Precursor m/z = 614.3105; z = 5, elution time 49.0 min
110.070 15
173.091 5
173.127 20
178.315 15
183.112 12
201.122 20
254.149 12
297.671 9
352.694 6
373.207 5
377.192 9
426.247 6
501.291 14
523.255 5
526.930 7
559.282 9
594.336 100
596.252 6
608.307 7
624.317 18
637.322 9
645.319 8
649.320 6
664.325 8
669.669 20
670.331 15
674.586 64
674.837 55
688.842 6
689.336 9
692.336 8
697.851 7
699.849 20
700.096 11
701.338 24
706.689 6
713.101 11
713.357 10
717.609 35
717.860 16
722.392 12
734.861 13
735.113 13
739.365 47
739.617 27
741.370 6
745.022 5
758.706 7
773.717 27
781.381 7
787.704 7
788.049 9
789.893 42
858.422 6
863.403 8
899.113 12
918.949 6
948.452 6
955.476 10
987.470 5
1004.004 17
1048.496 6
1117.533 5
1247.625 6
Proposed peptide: LSATPAAHPSQPPPHPSFPSFGHQPAGPPR
P(correct): 90%
Other candidates: none
Chemical formula: C140H203N41O38
Theoretical neutral mass: 3066.5213 Da
Cleavages seen: 13 of 29
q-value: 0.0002
Taxon: Rhodotorula toruloides
Residues whose order the peaks leave open: L1-S2, A3-T4, P5-H8, P9-Q11, P19-H23, P25-A26, G27-R30
Peaks accounted for:
  110.070 imm H
  173.091 int AT
  173.127 a2
  183.112 b2-H2O
  201.122 b2
  254.149 b3-H2O
  297.671 y6^2
  373.207 b4
  377.192 int PAAH
  426.247 y4
  526.930 y15^3
  594.336 y6
  624.317 y12^2
  637.322 y18^3
  669.669 y19^3
  688.842 y13-H2O^2
  689.336 y13-NH3^2
  697.851 y13^2
  722.392 y7
  741.370 y14^2
  773.717 y22^3
  781.381 y15-NH3^2
  789.893 y15^2
  858.422 y16^2
  899.113 y26^3
  955.476 y18^2
  1004.004 y19^2
  1247.625 y12

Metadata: Species listed for the study: Yarrowia lipolytica and Rhodotorula toruloides. Experimental condition: strain: IFO0880; material: cells; method: label-free data-dependent acquisition, Orbitrap Fusion Lumos. Proteins were cut into peptides with trypsin. Fragmentation used: HCD.